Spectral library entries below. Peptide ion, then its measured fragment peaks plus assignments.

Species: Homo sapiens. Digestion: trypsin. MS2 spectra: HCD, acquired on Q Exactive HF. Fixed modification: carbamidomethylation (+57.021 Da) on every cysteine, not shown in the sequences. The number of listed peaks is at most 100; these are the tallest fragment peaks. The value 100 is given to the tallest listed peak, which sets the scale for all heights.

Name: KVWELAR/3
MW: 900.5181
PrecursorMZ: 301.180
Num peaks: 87
70.066 12
72.081 7 imm. V
84.045 19 imm. E-H2O
84.081 100 imm. K-NH3
85.029 1
86.097 91 imm. L/I
101.108 7 a1
102.055 18 imm. E
112.087 5 imm. R-NH3
113.071 1
114.066 11
114.103 1
115.087 5
116.071 8
127.086 2
129.066 1
129.102 52
130.051 4
130.065 59
130.096 2
132.081 7
141.066 1
141.102 1
157.108 2 y1-H2O
157.134 3
158.092 19 y1-NH3
159.091 26 imm. W
168.081 2
170.060 12
175.119 52 y1
180.081 7
180.124 3 y3++
183.149 11
185.117 27
187.087 5
187.107 4
193.631 3
195.112 4
197.129 6
198.130 2
199.116 2 b3-NH3++
200.175 4 a2
210.160 7 b2-H2O
211.121 3
211.143 4 b2-NH3
212.140 1
213.123 5
214.086 11
216.102 3
218.123 2
225.103 3
226.085 3
226.636 5
228.170 6 b2
229.129 16 y2-NH3
235.150 4
240.149 1
240.634 1
241.125 3
243.112 2
245.197 2
246.156 85 y2
249.638 2
258.160 6 int. VW-CO
267.180 3
270.159 3
271.108 5
279.181 1
286.157 4 int. VW
288.133 2 int. WE-CO
299.103 2
311.206 2
316.128 4 int. WE
324.202 2
342.213 2 y3-NH3
359.240 31 y3
386.248 2
396.233 1
397.223 1 b3-NH3
414.249 4 b3
470.272 13 y4-H2O
488.283 4 y4
515.297 2 a4
525.280 1 b4-H2O
527.292 3
543.291 2 b4
626.360 1
ID confidence: very strong

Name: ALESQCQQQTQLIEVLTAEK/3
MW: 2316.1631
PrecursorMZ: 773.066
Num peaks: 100
173.128 96
175.119 16
185.128 38 b2
197.129 8
199.071 8
199.180 10
200.139 9
201.124 41
212.103 10
215.139 12
227.102 8
228.134 9
229.118 11
230.114 14
240.134 8
243.134 14
244.093 16
256.093 9
258.145 8 y2-H2O
274.103 10
278.124 8
289.095 12
297.155 8
306.119 17
314.170 16 b3
315.167 9
323.140 10
327.129 9
336.119 34
347.192 17 y3
359.240 9
387.186 11
417.157 19 int. QCQ
434.179 20
448.240 36 y4
496.264 73
505.219 15
518.224 8
529.261 15 b5
559.234 13
561.329 24 y5
562.325 9
567.300 100
579.257 8
599.054 16
620.044 11
637.552 9
637.807 16
638.054 12
644.553 9
644.804 8
658.302 20
660.394 31 y6
662.313 8
662.558 14
662.815 10
682.326 50
686.415 8
689.296 9 b6
715.366 10
722.306 8
723.009 8
753.362 56
765.380 8
771.419 8 y7-H2O
777.379 8
789.436 59 y7
817.358 9 b7
826.388 9
835.386 13
849.738 8
850.068 17
859.399 10
866.449 33
883.078 9
902.522 60 y8
913.478 8
929.527 12
945.496 12
975.507 30
977.481 14
995.490 30
1015.608 34 y9
1030.614 18
1042.596 13
1073.522 11
1101.646 8
1113.624 26
1124.534 38
1143.668 13 y10
1195.573 38
1202.705 19
1241.689 14
1244.702 10 y11
1245.714 13 y11 iso1
1282.601 65
1284.595 18
1395.688 22
1466.734 11
1553.742 8
ID confidence: very strong

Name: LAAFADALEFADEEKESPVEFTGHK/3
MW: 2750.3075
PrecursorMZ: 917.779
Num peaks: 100
191.118 33
197.128 17
201.124 10
211.144 14
219.112 28
227.103 14
240.134 10
243.134 9
256.165 82 b3
258.108 21 int. ADA
258.163 12
271.140 9
282.181 11
284.171 14 y2
286.155 16 y5-H2O++
290.150 29 int. AAF
300.155 10 int. DAL
326.171 24 int. PVE
334.140 25 int. FAD
341.191 20 y3
358.149 12
358.211 10
361.187 14 int. AAFA
371.189 12
372.151 11
375.240 19 a4
403.237 14 b4
405.176 19 int. AFAD
442.239 28 y4
455.211 16
457.223 15
476.214 13
500.236 12
511.267 14
518.260 11
528.294 11
539.263 16
556.287 19
589.308 43 b6
590.319 24
626.351 100
638.329 11
646.825 22
647.312 25
718.350 30 y6
738.392 10
739.385 11
759.375 10
816.383 10 y14++
816.882 11 y14++ iso1
817.410 12 y7
838.432 83
851.905 14 y15++
914.475 57 y8
919.482 11
925.431 38 y16++
949.461 13
960.576 15
961.571 16
967.472 22
980.955 9 y17-H2O++
981.454 16 y17-NH3++
983.485 11 y9-H2O
984.508 16
989.957 28 y17++
990.454 47 y17++ iso1
1001.505 61 y9
1046.502 26 y18++
1078.505 15
1082.018 27 b20++
1082.516 47 b20++ iso1
1096.516 41
1112.533 17 y10-H2O
1130.545 50 y10
1131.028 11 y20-NH3++
1139.529 41 y20++
1140.032 71 y20++ iso1
1166.044 13 y21-H2O++
1175.052 49 y21++
1175.548 92 y21++ iso1
1179.639 31
1195.582 10
1240.596 10
1248.584 37 y22++
1258.638 38 y11
1260.634 13
1274.627 9
1275.602 13 y23-NH3++
1284.100 27 y23++
1292.638 63
1320.101 13
1387.691 22 y12
1388.672 20
1407.670 22
1478.707 15
1516.729 23 y13
1631.763 23 y14
1632.760 26 y14 iso1
1702.797 25 y15
1849.859 17 y16
ID confidence: very strong

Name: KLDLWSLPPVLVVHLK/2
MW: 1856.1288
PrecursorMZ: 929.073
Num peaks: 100
129.102 32 y1-H2O
130.066 7
136.076 20
155.082 6
159.091 39 imm. W
169.134 8
171.112 8
175.119 48
183.149 8
185.092 6
185.165 8
197.128 18
199.108 25
200.103 7
201.123 14
211.144 8
213.086 6
215.139 15
227.102 21
229.118 7
240.133 6
242.149 15
251.150 14
290.146 5
294.181 6
310.139 6
312.155 12
322.187 70
328.151 16
353.184 6
356.144 25
357.213 14 b3
397.209 7
397.254 23 y3
407.262 15
425.207 6
442.303 13 a4
455.213 14
457.192 23
470.297 7 b4
496.325 13 y4
503.244 13
506.334 21
528.268 16
556.260 19
595.394 6 y5
605.400 15
628.385 8 a5
629.323 20
637.313 7
656.375 7 b5
713.428 15
742.461 18 y13-NH3++
743.435 6
799.486 5 b14++
807.417 7
828.498 14 a7
838.479 7 b7-H2O
842.433 6
855.550 14
856.494 27 b7
868.406 6
869.446 5
881.463 18
894.440 22
896.460 16
970.501 6
994.534 7
1001.650 100 y9
1044.541 6
1050.536 7
1057.507 21
1058.519 39
1059.509 31
1092.576 16
1093.581 24
1114.746 8 y10
1157.616 6
1172.585 13
1186.555 22
1187.556 47
1201.769 28 y11
1202.757 18
1203.778 7
1210.581 12
1232.589 7
1233.092 15
1233.574 7
1235.085 14
1237.598 8
1288.657 22
1299.641 19
1300.644 73
1387.861 7 y12
1399.706 19
1400.712 24
1528.752 19
1529.724 7
1657.836 7
1658.815 7
ID confidence: very strong

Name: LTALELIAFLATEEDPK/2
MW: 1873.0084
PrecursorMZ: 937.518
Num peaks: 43
129.103 13 y1-H2O
130.086 6 y1-NH3
136.077 6
143.118 17
147.112 6 y1
157.134 7 int. AL-CO
159.092 16
173.091 7 int. TA
175.119 15
185.129 9 int. AL
197.129 30 b2-H2O
242.185 8
243.134 13 int. LE
244.165 100 y2
268.165 52 b3-H2O
286.177 28 b3
314.172 18 int. ALE
322.188 33
332.196 11 int. IAF
397.210 27
399.258 9 b4
415.220 14 int. TALE
475.169 11 int. TEED
510.290 30 b5-H2O
528.302 33 b5
624.382 11
641.388 32 b6
659.283 14
712.430 17
718.322 17 y6
789.360 47 y7
806.362 16
814.365 12
826.112 36
873.656 74
878.435 13
902.447 30 y8
1049.514 57 y9
1120.566 66
1121.553 53
1233.637 44 y11
1253.660 13
1346.705 15 y12
ID confidence: very strong

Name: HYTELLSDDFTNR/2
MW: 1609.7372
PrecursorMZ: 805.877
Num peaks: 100
120.081 20 imm. F
129.102 71
129.111 4
130.066 6
130.087 5
136.076 34 imm. Y
138.066 3
141.103 5
143.118 4
147.113 14
158.093 6 y1-NH3
159.078 4
159.092 16
159.113 4
169.097 13
173.128 6 int. LS-CO
175.119 25 y1
181.061 6
183.149 13
185.092 4
185.165 7
186.123 5
187.144 4
197.128 6
198.087 3
199.072 12
201.123 7 int. LS
203.103 4 int. TE-CO
204.134 5
212.103 7
213.087 12 int. TE-H2O
213.160 6
215.139 4
217.082 4
226.118 17
226.155 5
228.113 17
228.134 4
231.096 4 int. TE
235.144 4
240.098 5
243.109 3
244.165 4
246.156 5
254.152 3
256.133 4
258.145 4
265.118 3 int. YT
273.135 90 a2
284.126 5
285.157 6
288.202 6
301.129 100 b2
327.167 4
336.166 8
340.142 23
353.184 4
354.178 5
356.193 4
373.182 4 y3-NH3
394.162 4 int. YTE
402.178 6 b3
512.236 7
520.253 4 y4-NH3
521.272 5
526.266 4
531.220 7 b4
537.279 52 y4
590.275 5
609.811 6
616.312 4 a5
644.302 13 b5
652.306 32 y5
660.328 4
700.298 5
706.135 12
716.014 10
716.165 15
738.839 6
754.399 6
757.386 7 b6
771.751 6
774.883 5
787.403 6
792.921 5
796.865 16 precursor-H2O++
797.371 23 precursor-NH3++
844.845 7
854.364 42 y7
899.413 6
905.423 6
941.504 6
967.446 33 y8
971.448 5
1080.535 30 y9
1209.571 22 y10
1292.604 13 y11-H2O
1310.621 93 y11
1473.688 32 y12
1474.716 22
ID confidence: very strong